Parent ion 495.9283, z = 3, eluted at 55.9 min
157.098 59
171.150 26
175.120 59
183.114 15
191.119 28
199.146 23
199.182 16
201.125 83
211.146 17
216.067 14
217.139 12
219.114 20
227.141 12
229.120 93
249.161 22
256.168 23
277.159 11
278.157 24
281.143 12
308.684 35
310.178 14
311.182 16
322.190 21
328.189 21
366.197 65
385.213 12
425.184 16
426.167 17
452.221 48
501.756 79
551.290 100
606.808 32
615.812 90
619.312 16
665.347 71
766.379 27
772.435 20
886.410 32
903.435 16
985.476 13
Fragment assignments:
ion	m/z
b2	157.098
internal-VV-CO	171.150
y1	175.120
internal-VV	199.146
internal-VE-CO	201.125
internal-VE	229.120
b3	256.168
y5++	308.684
internal-VVE-H2O	310.178
internal-VVE	328.189
y6++	366.197
b4	385.213
y8++	452.221
y9++	501.756
y10++	551.290
y11-H2O++	606.808
y11++	615.812
y12++	665.347
y8-NH3	886.410
y8	903.435
y9-NH3	985.476
Best hit: GVVEVVGDDEVGRR (very high)
Mass error: +3.2 ppm | Bonds covered: 8 of 13 | Species: Bombyx mori

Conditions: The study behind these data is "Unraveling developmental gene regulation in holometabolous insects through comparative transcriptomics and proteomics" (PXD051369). Sample source (organism): Bombyx mori. The sample: material: whole animal; time: egg, freshly laid (white); stage: egg. Protease for the digest: trypsin. Spectra were acquired by HCD fragmentation; the instrument was Orbitrap Exploris 480.